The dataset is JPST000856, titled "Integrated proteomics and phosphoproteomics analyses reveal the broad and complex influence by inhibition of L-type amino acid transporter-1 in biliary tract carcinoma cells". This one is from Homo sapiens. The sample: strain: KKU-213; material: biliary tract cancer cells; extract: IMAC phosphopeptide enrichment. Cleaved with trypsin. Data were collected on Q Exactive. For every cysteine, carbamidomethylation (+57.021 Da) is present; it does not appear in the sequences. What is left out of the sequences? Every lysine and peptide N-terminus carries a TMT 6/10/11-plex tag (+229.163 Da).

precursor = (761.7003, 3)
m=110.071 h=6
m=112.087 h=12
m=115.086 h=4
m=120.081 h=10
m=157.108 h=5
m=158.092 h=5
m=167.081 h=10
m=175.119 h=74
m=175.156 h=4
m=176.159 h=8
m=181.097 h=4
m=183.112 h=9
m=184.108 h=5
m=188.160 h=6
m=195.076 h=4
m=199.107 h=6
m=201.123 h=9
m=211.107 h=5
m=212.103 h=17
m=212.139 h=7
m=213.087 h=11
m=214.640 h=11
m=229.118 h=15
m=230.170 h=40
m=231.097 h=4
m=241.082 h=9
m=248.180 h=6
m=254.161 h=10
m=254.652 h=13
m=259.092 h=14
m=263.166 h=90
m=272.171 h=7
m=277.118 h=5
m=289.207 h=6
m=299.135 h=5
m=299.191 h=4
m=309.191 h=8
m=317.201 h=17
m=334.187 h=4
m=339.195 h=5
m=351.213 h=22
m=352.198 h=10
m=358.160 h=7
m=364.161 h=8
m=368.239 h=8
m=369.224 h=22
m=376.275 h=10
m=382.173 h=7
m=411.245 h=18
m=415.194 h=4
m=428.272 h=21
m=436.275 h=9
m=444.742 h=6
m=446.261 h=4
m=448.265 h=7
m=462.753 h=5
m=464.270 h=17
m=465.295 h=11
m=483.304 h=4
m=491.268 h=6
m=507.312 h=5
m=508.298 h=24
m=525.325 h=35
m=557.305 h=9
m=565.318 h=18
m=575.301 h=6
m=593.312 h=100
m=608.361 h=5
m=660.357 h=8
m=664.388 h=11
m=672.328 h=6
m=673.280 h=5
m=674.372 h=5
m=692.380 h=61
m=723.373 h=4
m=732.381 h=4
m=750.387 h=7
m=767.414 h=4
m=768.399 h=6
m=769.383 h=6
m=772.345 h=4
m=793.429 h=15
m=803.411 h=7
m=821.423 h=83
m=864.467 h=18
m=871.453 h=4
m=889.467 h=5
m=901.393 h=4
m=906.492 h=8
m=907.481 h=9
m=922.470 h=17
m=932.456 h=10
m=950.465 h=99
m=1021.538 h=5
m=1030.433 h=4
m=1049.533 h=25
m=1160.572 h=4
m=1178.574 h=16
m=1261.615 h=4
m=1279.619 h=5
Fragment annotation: 175.119 -> y1 +R; 428.272 -> y3 +PR; 214.640 -> y3++; 525.325 -> y4 +P; 263.166 -> y4++; 317.201 -> b1 +S; 464.270 -> b2 +F; 593.312 -> b3 +E; 692.380 -> b4 +V; 821.423 -> b5 +E; 950.465 -> b6 +E; 1049.533 -> b7 +V; 1178.574 -> b8 +E; 1279.619 -> b9 +T; 157.108 -> y1-H2O; 158.092 -> y1-NH3; 411.245 -> y3-NH3; 507.312 -> y4-H2O; 508.298 -> y4-NH3; 254.652 -> y4-NH3++; 608.361 -> y5-H3PO4; 906.492 -> y8-H3PO4; 446.261 -> b2-H2O; 575.301 -> b3-H2O; 674.372 -> b4-H2O; 803.411 -> b5-H2O; 932.456 -> b6-H2O; 1160.572 -> b8-H2O; 1261.615 -> b9-H2O; 289.207 -> a1; 436.275 -> a2; 565.318 -> a3; 664.388 -> a4; 793.429 -> a5; 922.470 -> a6; 1021.538 -> a7; 181.097 -> int. TP-H2O; 184.108 -> int. PN-CO; 199.107 -> int. TP; 201.123 -> int. EV-CO; 211.107 -> int. EV-H2O; 212.103 -> int. PN; 213.087 -> int. ET-H2O; 229.118 -> int. EV; 231.097 -> int. ET; 241.082 -> int. EE-H2O; 254.161 -> int. PR; 259.092 -> int. EE; 277.118 -> int. FE; 299.135 -> int. PNS; 351.213 -> int. PPR; 358.160 -> int. EVE; 112.087 -> immonium R-NH3; 120.081 -> immonium F; 230.170 -> intact tag
Best hit: SFEVEEVETPNST[+79.9663]PPRR (confidence 85%) / SFEVEEVET[+79.9663]PNSTPPRR (confidence 10%)
These differ only in where the modification sits.
Calculated mass: 2282.0783 Da
Protein's organism: Homo sapiens
Measured neutral mass: 2282.079 Da
Residues whose order the peaks leave open: P10-T13, P15-R16